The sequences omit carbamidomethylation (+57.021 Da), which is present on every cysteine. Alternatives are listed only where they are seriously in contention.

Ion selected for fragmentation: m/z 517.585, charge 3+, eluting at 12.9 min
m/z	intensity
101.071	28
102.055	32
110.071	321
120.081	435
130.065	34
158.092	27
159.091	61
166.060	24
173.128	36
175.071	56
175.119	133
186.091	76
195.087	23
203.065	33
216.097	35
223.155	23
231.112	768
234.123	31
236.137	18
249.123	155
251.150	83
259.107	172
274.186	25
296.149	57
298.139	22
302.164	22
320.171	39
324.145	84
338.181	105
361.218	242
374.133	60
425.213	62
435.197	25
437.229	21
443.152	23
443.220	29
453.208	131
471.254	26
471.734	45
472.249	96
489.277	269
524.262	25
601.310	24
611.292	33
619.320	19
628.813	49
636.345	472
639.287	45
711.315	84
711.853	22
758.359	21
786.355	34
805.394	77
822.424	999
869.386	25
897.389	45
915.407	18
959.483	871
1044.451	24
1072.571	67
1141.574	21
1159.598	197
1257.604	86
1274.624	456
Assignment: EFDSLHWFQSVR (0.99)
Monoisotopic mass: 1549.7314 Da
Matched intensity: 82%
Cleavages seen: 10 of 11
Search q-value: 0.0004
Measured neutral mass: 1549.733 Da
Ion assignments:
822.424 → y6
959.483 → y7
636.345 → y5
1274.624 → y10
120.081 → imm F
110.071 → imm H
489.277 → y4
361.218 → y3
1159.598 → y9
259.107 → b2-H2O
249.123 → a2
175.119 → y1
453.208 → int. DSLH
338.181 → int. SLH
472.249 → y4-NH3
1257.604 → y10-NH3
324.145 → int. HW
711.315 → b6-H2O
251.150 → int. LH
805.394 → y6-NH3
1072.571 → y8
159.091 → imm W
374.133 → b3-H2O
296.149 → int. HW-CO
175.071 → int. DS-CO
628.813 → y10-H2O(2+)
471.734 → y7-NH3(2+)
897.389 → b7-H2O
639.287 → b10(2+)
320.171 → int. SLH-H2O
216.097 → int. QS
203.065 → int. DS
102.055 → a1
101.071 → imm Q
158.092 → y1-NH3
524.262 → int. SLHW
274.186 → y2
1044.451 → b8-H2O
223.155 → int. LH-CO
437.229 → int. LHW
619.320 → y5-NH3
236.137 → y4-H2O(2+)

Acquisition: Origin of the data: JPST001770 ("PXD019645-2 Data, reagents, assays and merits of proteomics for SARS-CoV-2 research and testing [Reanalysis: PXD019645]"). Protein digestion was performed with trypsin. Mass spectrometer: Orbitrap Fusion Lumos.